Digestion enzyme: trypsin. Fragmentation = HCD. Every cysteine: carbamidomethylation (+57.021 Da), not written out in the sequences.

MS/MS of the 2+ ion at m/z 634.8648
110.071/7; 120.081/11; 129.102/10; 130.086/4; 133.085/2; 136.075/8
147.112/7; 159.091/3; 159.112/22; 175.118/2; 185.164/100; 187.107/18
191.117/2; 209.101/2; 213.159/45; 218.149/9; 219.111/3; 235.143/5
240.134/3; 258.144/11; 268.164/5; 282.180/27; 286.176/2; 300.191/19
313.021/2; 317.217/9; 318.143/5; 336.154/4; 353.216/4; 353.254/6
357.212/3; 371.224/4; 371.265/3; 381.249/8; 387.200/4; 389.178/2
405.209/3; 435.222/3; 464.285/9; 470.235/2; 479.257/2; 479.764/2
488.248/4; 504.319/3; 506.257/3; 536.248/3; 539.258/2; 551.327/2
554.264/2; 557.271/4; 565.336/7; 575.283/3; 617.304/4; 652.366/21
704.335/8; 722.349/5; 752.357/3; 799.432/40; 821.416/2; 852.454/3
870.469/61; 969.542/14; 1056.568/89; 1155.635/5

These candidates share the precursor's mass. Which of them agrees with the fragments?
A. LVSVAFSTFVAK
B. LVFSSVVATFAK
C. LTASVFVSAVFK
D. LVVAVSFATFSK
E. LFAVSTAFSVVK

(A)

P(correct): 99%
Labelled peaks: {"147.112": "y1", "218.149": "y2", "317.217": "y3", "464.285": "y4", "565.336": "y5", "652.366": "y6", "799.432": "y7", "870.469": "y8", "969.542": "y9", "1056.568": "y10", "1155.635": "y11", "213.159": "b2", "300.191": "b3", "129.102": "y1-H2O", "130.086": "y1-NH3", "852.454": "y8-H2O", "282.180": "b3-H2O", "381.249": "b4-H2O", "185.164": "a2", "159.112": "int(VS-CO)", "187.107": "int(VS)", "191.117": "int(AF-CO)", "219.111": "int(AF)", "240.134": "int(SVA-H2O)", "258.144": "int(SVA)", "268.164": "int(VSV-H2O)", "286.176": "int(VSV)", "318.143": "int(FST-H2O)", "336.154": "int(FST)", "357.212": "int(VSVA)", "405.209": "int(SVAF)", "435.222": "int(STFV)", "120.081": "immonium F"}